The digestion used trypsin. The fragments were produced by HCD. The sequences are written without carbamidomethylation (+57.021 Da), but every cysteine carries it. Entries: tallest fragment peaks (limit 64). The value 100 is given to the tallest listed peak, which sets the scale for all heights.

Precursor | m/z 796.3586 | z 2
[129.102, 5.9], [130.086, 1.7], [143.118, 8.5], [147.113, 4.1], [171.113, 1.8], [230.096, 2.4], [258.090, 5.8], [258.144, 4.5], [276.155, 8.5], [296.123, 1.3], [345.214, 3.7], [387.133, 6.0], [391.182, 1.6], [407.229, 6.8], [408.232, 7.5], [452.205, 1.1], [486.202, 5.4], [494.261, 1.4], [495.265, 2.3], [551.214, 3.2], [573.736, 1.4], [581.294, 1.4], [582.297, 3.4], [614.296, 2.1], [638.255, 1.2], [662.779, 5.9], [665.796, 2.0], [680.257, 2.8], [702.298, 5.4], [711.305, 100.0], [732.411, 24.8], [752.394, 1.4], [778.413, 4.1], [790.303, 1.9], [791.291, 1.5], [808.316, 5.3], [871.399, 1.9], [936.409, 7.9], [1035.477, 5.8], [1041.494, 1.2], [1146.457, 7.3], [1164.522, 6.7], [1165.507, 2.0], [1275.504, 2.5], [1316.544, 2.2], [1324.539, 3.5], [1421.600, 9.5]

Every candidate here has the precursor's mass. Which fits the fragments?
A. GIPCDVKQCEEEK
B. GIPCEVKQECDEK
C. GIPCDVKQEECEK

B

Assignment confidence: 0.99
What each peak is:
129.10,y1-18
130.09,y1-17
143.12,a2
147.11,y1
171.11,b2
230.10,int. PC-28
258.09,int. PC
258.14,y2-18
276.16,y2
387.13,int. PCE
391.18,y3
486.20,int. PCEV
551.21,y4
614.30,int. PCEVK
662.78,y10^2+
680.26,y5
702.30,y11-18^2+
711.31,y11^2+
790.30,y6-18
791.29,y6-17
808.32,y6
936.41,y7
1035.48,y8
1041.49,b9
1164.52,y9
1324.54,y10
1421.60,y11